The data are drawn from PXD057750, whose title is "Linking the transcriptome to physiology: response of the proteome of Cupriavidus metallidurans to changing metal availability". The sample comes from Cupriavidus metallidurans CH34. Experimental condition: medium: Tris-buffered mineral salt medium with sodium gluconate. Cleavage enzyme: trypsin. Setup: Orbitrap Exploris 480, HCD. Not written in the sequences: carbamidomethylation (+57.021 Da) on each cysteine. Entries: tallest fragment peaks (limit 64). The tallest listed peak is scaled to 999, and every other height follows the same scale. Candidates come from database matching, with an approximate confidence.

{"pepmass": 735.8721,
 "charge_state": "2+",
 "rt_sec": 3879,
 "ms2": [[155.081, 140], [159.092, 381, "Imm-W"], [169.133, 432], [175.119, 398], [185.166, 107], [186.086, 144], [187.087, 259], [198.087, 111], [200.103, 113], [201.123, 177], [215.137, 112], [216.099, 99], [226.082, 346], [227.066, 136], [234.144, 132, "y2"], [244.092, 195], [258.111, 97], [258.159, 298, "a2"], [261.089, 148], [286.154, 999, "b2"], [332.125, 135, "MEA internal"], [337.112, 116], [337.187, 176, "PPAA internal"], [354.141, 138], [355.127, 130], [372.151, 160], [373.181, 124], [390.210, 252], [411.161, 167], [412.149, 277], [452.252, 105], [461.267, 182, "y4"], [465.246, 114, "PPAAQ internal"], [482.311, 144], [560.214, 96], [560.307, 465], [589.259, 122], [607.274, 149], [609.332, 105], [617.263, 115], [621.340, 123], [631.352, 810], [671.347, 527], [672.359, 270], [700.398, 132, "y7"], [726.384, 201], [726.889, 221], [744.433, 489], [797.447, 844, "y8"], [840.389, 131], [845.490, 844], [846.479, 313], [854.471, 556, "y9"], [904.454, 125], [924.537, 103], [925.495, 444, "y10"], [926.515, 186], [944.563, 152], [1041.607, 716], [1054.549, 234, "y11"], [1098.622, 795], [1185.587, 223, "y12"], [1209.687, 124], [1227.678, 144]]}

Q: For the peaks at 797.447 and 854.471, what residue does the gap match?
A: Gap 57.024: glycine (G), residue mass 57.021.

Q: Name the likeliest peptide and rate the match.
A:
1. VWMEAGPPAAQVSK | 0.99
Probable second peptide in the scan: QDQGPVTLAGISQR, charge 2, m/z 735.39; its peaks: y1 175.12, b2 244.09, b3 372.15, y3 390.21, y6 631.35, y7 744.43, y11 1098.62